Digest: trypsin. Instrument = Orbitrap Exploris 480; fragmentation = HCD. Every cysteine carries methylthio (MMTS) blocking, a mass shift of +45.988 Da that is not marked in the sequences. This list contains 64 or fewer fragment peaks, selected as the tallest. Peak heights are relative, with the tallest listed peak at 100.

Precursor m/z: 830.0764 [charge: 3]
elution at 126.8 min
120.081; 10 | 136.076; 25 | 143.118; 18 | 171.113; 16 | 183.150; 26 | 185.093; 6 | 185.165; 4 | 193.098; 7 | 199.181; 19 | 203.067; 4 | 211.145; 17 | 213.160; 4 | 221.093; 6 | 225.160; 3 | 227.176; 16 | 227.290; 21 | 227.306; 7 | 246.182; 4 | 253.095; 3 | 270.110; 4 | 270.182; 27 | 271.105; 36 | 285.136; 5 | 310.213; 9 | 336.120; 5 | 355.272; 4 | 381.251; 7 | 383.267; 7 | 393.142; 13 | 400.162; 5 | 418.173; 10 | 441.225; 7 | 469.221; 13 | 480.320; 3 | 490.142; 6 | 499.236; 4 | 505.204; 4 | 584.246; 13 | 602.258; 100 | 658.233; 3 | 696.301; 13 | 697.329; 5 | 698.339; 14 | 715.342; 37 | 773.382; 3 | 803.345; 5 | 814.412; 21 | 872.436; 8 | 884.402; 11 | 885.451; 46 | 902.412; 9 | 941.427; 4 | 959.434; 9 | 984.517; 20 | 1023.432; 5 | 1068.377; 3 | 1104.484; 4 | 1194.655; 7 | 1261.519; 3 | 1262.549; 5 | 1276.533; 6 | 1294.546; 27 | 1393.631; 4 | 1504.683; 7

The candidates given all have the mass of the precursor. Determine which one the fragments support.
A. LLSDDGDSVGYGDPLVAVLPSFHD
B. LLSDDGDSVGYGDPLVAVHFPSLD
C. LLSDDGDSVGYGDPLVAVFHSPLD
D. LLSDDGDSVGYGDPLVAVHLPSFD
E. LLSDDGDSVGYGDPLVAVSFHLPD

Option A, LLSDDGDSVGYGDPLVAVLPSFHD.

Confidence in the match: fairly confident, 90%
Interpreted peaks: [(120.081, "imm F"), (136.076, "imm Y"), (143.118, "internal-VA-CO"), (171.113, "internal-VA"), (183.150, "internal-PL-CO"), (185.093, "internal-PS"), (185.165, "internal-LV-CO"), (193.098, "internal-GY-CO"), (199.181, "a2"), (203.067, "internal-SD"), (211.145, "internal-PL"), (213.160, "internal-LV"), (221.093, "internal-GY"), (227.176, "b2"), (253.095, "y2-H2O"), (270.110, "internal-GDP"), (270.182, "internal-VAV"), (271.105, "y2"), (285.136, "internal-FH"), (310.213, "internal-PLV"), (336.120, "internal-YGD"), (381.251, "internal-PLVA"), (383.267, "internal-LVAV"), (393.142, "internal-GYGD"), (400.162, "y3-H2O"), (418.173, "y3"), (469.221, "internal-PSFH"), (480.320, "internal-PLVAV"), (505.204, "y4"), (584.246, "y5-H2O"), (602.258, "y5"), (697.329, "y6-H2O"), (715.342, "y6"), (803.345, "b8"), (814.412, "y7"), (884.402, "b9-H2O"), (885.451, "y8"), (902.412, "b9"), (941.427, "b10-H2O"), (959.434, "b10"), (984.517, "y9"), (1104.484, "b11-H2O"), (1194.655, "y11"), (1276.533, "b13-H2O"), (1294.546, "b13"), (1504.683, "b15")]